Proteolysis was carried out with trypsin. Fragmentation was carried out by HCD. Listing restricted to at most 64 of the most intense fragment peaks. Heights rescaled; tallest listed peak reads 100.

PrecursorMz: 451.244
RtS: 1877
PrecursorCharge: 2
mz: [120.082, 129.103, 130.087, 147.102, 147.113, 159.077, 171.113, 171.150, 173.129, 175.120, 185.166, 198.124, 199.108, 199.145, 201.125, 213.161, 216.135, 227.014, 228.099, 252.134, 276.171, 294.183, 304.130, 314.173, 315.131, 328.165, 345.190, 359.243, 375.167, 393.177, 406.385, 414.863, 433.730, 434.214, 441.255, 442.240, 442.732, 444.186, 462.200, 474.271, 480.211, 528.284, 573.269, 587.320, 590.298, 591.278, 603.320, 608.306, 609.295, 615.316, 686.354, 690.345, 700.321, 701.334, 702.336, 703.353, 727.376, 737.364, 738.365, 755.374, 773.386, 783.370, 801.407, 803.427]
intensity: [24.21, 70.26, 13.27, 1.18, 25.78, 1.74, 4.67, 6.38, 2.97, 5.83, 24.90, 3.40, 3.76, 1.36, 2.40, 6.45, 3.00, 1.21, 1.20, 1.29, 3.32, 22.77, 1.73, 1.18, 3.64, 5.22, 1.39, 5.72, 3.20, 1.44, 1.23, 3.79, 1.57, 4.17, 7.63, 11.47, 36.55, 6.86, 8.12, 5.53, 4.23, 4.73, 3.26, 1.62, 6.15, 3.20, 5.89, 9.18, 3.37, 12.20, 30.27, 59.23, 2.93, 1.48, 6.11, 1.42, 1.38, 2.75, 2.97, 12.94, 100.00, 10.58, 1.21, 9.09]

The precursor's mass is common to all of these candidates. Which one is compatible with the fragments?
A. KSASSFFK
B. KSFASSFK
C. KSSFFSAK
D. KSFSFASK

Option A: KSASSFFK. Matches among the b and y ions: 10 for A, 7 for B, 5 for C and 5 for D.

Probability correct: 0.99
Fragment annotation:
- imm(F), 120.082
- y1-H2O+, 129.103
- y1-NH3+, 130.087
- y1+, 147.113
- int. SA, 159.077
- b2-H2O+, 198.124
- b2-NH3+, 199.108
- b2+, 216.135
- y2-H2O+, 276.171
- y2+, 294.183
- int. ASSF, 393.177
- y3+, 441.255
- precursor-H2O++, 442.240
- precursor-NH3++, 442.732
- y4+, 528.284
- b6-H2O+, 590.298
- b6-NH3+, 591.278
- b6+, 608.306
- y5+, 615.316
- y6+, 686.354
- a7+, 727.376
- b7-H2O+, 737.364
- b7+, 755.374
- y7+, 773.386